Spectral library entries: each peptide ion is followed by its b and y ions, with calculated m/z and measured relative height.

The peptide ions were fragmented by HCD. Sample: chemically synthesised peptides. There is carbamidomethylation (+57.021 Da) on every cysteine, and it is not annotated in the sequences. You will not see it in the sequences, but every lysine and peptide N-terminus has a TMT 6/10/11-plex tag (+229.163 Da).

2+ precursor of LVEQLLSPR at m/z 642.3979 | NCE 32
* 175.119=25 y1
* 272.172=38 y2
* 343.254=88 b1
* 359.204=25 y3
* 442.323=42 b2
* 472.288=14 y4
* 571.365=54 b3
* 585.372=15 y5
* 699.424=63 b4
* 713.430=58 y6
* 812.508=77 b5
* 842.473=53 y7
* 925.592=67 b6
* 941.541=100 y8
* 1012.624=66 b7
* 1109.677=11 b8

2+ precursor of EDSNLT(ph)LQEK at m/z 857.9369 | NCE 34
* 359.213=37 b1
* 376.276=90 y1
* 474.240=100 b2
* 505.318=44 y2
* 561.272=15 b3
* 633.377=41 y3
* 675.315=44 b4
* 746.461=64 y4
* 788.399=29 b5
* 1241.634=20 y8

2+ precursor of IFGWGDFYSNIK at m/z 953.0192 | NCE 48
* 343.254=100 b1
* 376.276=56 y1
* 489.360=16 y2
* 490.323=43 b2
* 547.344=37 b3
* 603.403=7 y3
* 690.435=8 y4
* 733.423=6 b4
* 790.445=5 b5
* 853.498=2 y5
* 905.472=32 b6
* 1000.567=2 y6
* 1052.540=4 b7

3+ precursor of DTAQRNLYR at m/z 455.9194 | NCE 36
* 175.119=72 y1
* 338.182=31 y2
* 345.197=41 b1
* 361.209=4 y5^2
* 401.224=26 b5^2
* 425.238=5 y6^2
* 446.245=73 b2
* 451.266=28 y3
* 458.246=64 b6^2
* 460.757=9 y7^2
* 511.281=100 y8^2
* 514.788=33 b7^2
* 517.282=62 b3
* 565.309=56 y4
* 596.320=26 b8^2
* 645.341=25 b4

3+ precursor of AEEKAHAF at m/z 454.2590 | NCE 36
* 166.086=12 y1
* 237.123=4 y2
* 301.207=2 b1
* 374.182=2 y3
* 430.250=6 b2
* 458.779=44 b4^2
* 494.297=100 b5^2
* 559.292=6 b3
* 562.827=9 b6^2
* 802.477=3 y5

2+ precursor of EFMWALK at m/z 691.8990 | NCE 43
* 359.213=100 b1
* 376.276=66 y1
* 489.360=44 y2
* 506.281=84 b2
* 560.397=46 y3
* 637.322=81 b3
* 746.476=25 y4
* 823.401=38 b4
* 877.517=11 y5
* 894.438=33 b5
* 1007.522=9 b6
* 1024.585=8 y6

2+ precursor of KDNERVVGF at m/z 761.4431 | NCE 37
* 166.086=5 y1
* 223.108=5 y2
* 322.176=3 y3
* 473.274=14 b4^2
* 551.324=51 b5^2
* 577.346=37 y5
* 600.859=14 b6^2
* 650.393=20 b7^2
* 678.904=19 b8^2
* 702.455=67 b2
* 706.388=10 y6
* 816.498=9 b3
* 820.431=100 y7
* 935.458=19 y8
* 945.541=21 b4

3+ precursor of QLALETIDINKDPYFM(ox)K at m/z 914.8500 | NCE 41
* 120.081=3 immonium F
* 358.229=100 b1
* 376.276=37 y1
* 471.313=80 b2
* 523.311=2 y2
* 542.350=73 b3
* 655.434=54 b4
* 670.380=4 y3
* 784.477=39 b5
* 815.457=13 y9^2
* 849.514=4 b11^2
* 885.524=21 b6
* 907.027=21 b12^2
* 930.496=7 y5
* 955.554=1 b13^2
* 998.608=5 b7
* 1037.085=2 b14^2
* 1113.635=26 b8
* 1226.719=4 b9
* 1340.762=4 b10

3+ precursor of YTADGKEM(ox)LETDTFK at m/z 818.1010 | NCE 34
* 376.276=38 y1
* 393.234=31 b1
* 494.281=19 b2
* 523.344=25 y2
* 547.816=12 b6^2
* 565.318=6 b3
* 612.337=44 b7^2
* 624.392=69 y3
* 680.345=100 b4
* 685.855=12 b8^2
* 739.419=19 y4
* 742.397=6 b9^2
* 806.918=12 b10^2
* 840.466=31 y5
* 886.979=25 y11^2
* 914.956=12 b12^2
* 969.509=12 y6
* 1030.535=6 y14^2
* 1082.593=6 y7

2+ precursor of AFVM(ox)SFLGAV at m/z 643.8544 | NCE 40
* 118.086=22 y1
* 189.123=16 y2
* 246.145=4 y3
* 301.207=17 b1
* 448.276=41 b2
* 547.344=100 b3
* 694.380=41 b4
* 781.412=64 b5
* 928.480=21 b6

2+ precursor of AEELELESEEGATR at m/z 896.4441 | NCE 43
* 175.119=100 y1
* 276.167=17 y2
* 301.207=70 b1
* 347.204=10 y3
* 404.225=86 y4
* 430.250=72 b2
* 533.268=30 y5
* 559.292=86 b3
* 662.310=5 y6
* 672.377=40 b4
* 749.342=24 y7
* 801.419=75 b5
* 878.385=5 y8
* 914.503=18 b6
* 991.469=12 y9
* 1043.546=11 b7
* 1120.512=4 y10
* 1130.578=4 b8
* 1233.596=6 y11
* 1259.620=1 b9
* 1362.638=3 y12
* 1491.681=1 y13

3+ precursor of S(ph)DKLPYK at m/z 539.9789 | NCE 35
* 318.700=9 y3^2
* 376.276=24 y1
* 397.169=11 b1
* 435.230=39 b3^2
* 491.772=98 b4^2
* 512.195=33 b2
* 539.339=20 y2
* 553.871=100 y5^2
* 611.384=22 y6^2
* 621.830=4 b6^2
* 636.392=97 y3
* 749.476=13 y4

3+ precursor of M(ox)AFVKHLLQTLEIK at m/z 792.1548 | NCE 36
* 376.276=100 y1
* 377.206=8 b1
* 489.360=46 y2
* 526.322=15 b5^2
* 594.852=38 b6^2
* 618.402=38 y3
* 651.394=31 b7^2
* 707.936=23 b8^2
* 731.486=38 y4
* 771.965=23 b9^2
* 822.489=8 b10^2
* 832.534=54 y5
* 841.042=15 y10^2
* 890.577=8 y11^2
* 943.552=23 b12^2
* 960.593=54 y6
* 964.111=15 y12^2
* 999.629=31 y13^2
* 1073.677=62 y7
* 1186.761=23 y8
* 1323.820=15 y9